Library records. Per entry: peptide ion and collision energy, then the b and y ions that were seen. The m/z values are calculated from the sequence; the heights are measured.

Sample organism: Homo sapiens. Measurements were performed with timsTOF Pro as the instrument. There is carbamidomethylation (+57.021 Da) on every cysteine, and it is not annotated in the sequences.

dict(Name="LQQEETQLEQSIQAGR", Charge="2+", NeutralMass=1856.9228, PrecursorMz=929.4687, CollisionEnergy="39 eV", MZ=np.array([303.178, 431.236, 499.251, 544.320, 628.294, 631.352, 729.341, 759.411, 888.453, 970.484, 1001.537, 1129.596, 1227.585, 1230.644, 1359.686, 1427.701, 1488.729]), int=np.array([0.538, 0.828, 0.108, 0.269, 0.226, 0.333, 0.430, 0.097, 0.215, 0.376, 1.000, 0.226, 0.269, 0.570, 0.312, 0.194, 0.430]), ion=["y3", "y4", "b4", "y5", "b5", "y6", "b6", "y7", "y8", "b8", "y9", "y10", "b10", "y11", "y12", "b12", "y13"])

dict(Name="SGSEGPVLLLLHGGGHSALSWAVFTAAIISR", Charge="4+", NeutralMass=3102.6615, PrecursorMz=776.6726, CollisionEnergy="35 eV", MZ=np.array([361.135, 375.235, 418.157, 488.319, 515.210, 559.356, 630.393, 659.362, 731.441, 835.436, 878.509, 891.979, 935.495, 953.530, 977.578, 1019.534, 1028.534, 1048.615, 1064.053, 1113.587, 1132.619, 1189.161, 1321.726]), int=np.array([0.171, 0.195, 0.325, 0.342, 0.439, 1.000, 0.642, 0.333, 0.480, 0.301, 0.260, 0.350, 0.496, 0.285, 0.187, 0.463, 0.187, 0.821, 0.358, 0.602, 0.577, 0.358, 0.089]), ion=["b4", "y3", "b5", "y4", "b6", "y5", "y6", "b14++", "y7", "b18++", "y8", "b19++", "b20++", "b10", "y9", "y20++", "b21++", "y10", "b22++", "b23++", "y22++", "y23++", "y12"])

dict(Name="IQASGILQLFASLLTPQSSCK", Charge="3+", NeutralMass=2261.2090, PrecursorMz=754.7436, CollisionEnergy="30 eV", MZ=np.array([353.663, 683.409, 706.319, 807.367, 920.451, 1033.535, 1342.773]), int=np.array([0.840, 1.000, 0.670, 0.096, 0.106, 0.702, 0.564]), ion=["y6++", "b7", "y6", "y7", "y8", "y9", "b13"])

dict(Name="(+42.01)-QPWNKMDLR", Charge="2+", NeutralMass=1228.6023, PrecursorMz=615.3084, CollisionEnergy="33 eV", MZ=np.array([268.129, 568.251, 662.365, 776.408, 962.488, 1059.540]), int=np.array([0.517, 0.183, 0.867, 0.467, 0.150, 1.000]), ion=["b2", "b4", "y5", "y6", "y7", "y8"])

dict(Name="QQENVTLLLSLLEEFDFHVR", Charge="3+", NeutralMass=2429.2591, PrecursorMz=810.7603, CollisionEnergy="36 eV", MZ=np.array([274.187, 411.246, 652.835, 696.351, 752.893, 813.410, 820.410, 865.977, 916.501, 949.453, 1078.495, 1191.579, 1304.663, 1391.695, 1504.779]), int=np.array([0.490, 0.462, 0.415, 0.604, 0.566, 0.198, 0.481, 0.670, 1.000, 0.292, 0.462, 0.547, 0.377, 0.292, 0.113]), ion=["y2", "y3", "y10++", "y11++", "y12++", "b7", "y6", "y14++", "y15++", "y7", "y8", "y9", "y10", "y11", "y12"])

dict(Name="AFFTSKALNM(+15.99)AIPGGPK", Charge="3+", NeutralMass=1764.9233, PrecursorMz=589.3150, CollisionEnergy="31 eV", MZ=np.array([244.166, 284.676, 358.208, 455.261, 507.276, 564.281, 568.345, 599.800, 639.382, 650.358, 704.868, 774.416, 1013.545, 1127.555, 1198.593]), int=np.array([0.422, 0.459, 0.835, 1.000, 0.239, 0.578, 0.789, 0.367, 0.542, 0.330, 0.339, 0.183, 0.211, 0.358, 0.083]), ion=["y2", "y6++", "y4", "y5", "y10++", "b10++", "y6", "b11++", "y7", "y13++", "b13++", "y15++", "y10", "b10", "b11"])